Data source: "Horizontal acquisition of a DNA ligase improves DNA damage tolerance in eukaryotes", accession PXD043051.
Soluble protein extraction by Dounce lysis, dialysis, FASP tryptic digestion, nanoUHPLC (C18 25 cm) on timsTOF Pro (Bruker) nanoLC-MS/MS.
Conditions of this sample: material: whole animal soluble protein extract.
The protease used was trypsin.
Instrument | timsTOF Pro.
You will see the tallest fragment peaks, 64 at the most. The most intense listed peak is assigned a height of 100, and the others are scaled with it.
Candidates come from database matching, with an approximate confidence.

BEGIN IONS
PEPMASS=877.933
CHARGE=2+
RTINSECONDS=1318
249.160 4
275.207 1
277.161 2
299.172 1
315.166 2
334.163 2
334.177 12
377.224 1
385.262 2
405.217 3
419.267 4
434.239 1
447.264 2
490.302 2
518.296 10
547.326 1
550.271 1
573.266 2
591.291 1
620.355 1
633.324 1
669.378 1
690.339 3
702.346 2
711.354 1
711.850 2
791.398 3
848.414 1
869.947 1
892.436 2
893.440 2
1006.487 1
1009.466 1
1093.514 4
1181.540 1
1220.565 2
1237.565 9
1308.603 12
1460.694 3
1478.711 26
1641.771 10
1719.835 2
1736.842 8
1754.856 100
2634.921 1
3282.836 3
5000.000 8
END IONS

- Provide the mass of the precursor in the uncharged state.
  Computed: 1753.851 Da. Method: (m/z − 1.00728) × 2.

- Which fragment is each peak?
  1754.856: precursor
1478.711: y15
334.177: b3
1308.603: y13
1641.771: y16
518.296: b5
1237.565: b13
1093.514: y10
419.267: a4
249.160: a2
791.398: y7
690.339: y6
1460.694: y15-18
893.440: y8 iso1
892.436: y8
447.264: b4
702.346: y14-18^2
490.302: a5
711.850: y14^2 iso1
1220.565: b13-17
1006.487: y9
711.354: y14^2
299.172: int(GLAG)
275.207: y2
633.324: y5

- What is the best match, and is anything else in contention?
  LYGLAGSSNTTGDDQKK (confidence 0.99)